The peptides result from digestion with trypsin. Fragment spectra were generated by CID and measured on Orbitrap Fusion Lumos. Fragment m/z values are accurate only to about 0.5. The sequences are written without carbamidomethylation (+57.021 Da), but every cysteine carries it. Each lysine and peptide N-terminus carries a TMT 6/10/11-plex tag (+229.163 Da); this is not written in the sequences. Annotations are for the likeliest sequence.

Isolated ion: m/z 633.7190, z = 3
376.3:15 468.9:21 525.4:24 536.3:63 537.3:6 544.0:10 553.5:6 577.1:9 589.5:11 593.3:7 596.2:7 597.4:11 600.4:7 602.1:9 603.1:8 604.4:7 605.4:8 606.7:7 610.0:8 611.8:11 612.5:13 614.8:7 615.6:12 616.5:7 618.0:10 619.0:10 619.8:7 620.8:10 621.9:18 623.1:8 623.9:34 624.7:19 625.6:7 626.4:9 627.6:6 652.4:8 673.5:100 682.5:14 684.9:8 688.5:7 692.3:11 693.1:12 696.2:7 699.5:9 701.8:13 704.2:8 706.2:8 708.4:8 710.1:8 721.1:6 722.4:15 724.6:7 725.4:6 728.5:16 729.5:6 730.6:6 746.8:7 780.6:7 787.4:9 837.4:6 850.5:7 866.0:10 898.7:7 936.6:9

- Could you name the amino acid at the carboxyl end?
  Lysine, i.e. K.

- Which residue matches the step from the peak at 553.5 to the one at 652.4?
  That is a gap of 98.9, so it matches valine (V) (residue mass 99.1).

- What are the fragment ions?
  376.3 y1 +K; 536.3 y2 +C; 722.4 y4 +SV; 850.5 y5 +Q; 553.5 b3 +IPI; 652.4 b4 +V; 936.6 b7 +GQV; 468.9 b7++; 589.5 b9++ +LQ; 682.5 b11++ +SV; 525.4 a3 or b8++; 623.9 b10-H2O++ or y9++; 673.5 b11-H2O++ or y10++; 537.3 y2 isotope

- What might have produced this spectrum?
  1. IPIVGQVLQSVCK	very high

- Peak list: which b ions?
  b3, b4, b7, b9 and b11.

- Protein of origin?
  Microsomal triglyceride transfer protein large subunit (Mttp, D4A1W8), residues 287 to 299.